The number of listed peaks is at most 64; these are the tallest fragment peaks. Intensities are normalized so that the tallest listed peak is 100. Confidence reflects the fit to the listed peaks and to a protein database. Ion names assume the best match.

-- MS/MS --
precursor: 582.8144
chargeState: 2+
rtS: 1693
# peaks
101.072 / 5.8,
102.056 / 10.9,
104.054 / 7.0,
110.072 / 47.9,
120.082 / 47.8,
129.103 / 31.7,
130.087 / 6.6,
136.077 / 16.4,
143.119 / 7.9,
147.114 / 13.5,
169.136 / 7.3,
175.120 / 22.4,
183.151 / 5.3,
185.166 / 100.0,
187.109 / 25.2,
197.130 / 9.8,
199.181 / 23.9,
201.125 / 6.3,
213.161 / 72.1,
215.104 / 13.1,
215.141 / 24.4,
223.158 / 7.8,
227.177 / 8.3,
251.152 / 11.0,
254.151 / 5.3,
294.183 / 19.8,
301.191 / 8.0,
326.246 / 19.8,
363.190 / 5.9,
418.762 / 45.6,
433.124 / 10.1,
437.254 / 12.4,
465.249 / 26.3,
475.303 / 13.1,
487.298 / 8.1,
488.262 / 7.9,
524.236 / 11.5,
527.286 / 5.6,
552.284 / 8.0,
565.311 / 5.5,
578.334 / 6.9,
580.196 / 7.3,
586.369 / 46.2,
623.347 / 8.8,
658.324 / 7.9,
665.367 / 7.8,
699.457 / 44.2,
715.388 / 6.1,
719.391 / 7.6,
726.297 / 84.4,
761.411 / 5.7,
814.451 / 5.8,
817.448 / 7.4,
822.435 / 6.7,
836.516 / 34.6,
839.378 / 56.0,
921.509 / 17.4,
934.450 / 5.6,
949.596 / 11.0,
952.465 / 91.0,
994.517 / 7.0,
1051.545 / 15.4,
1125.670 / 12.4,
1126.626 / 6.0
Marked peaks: 147.114 -> y1 +K, 294.183 -> y2 +F, 524.236 -> y4 +DD, 726.297 -> y6 +SD, 839.378 -> y7 +I, 952.465 -> y8 +L, 1051.545 -> y9 +V, 213.161 -> b2 +LV, 326.246 -> b3 +L, 129.103 -> y1-18, 130.087 -> y1-17, 934.450 -> y8-18, 185.166 -> a2, 199.181 -> int. LI-28, 201.125 -> int. IS, 227.177 -> int. LI, 433.124 -> int. SDDD, 120.082 -> imm. F
Top candidate: LVLISDDDFK (secure)
Mods: none | Elemental formula: C53H85N11O18 | Calculated monoisotopic mass: 1163.6074 Da | Protein's organism: Acididesulfobacillus acetoxydans | Residues the ladder does not order: S5-D6
Likely co-fragmented peptide: DVLHIVQAIR (2+), giving 175.120 -> y1, 215.104 -> b2, 465.249 -> b4, 487.298 -> y4, 578.334 -> b5, 586.369 -> y5, 699.457 -> y6, 836.516 -> y7, 949.596 -> y8

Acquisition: The sample was prepared from Acididesulfobacillus acetoxydans. Conditions of this sample: strain: DSM 29876; material: cells; medium: anoxic basal medium with glycerol and yeast extract; time: mid-exponential phase; treatment: nitrate as electron acceptor (20 mM nitrate). The digestion used trypsin. Acquisition: HCD on Orbitrap Exploris 480.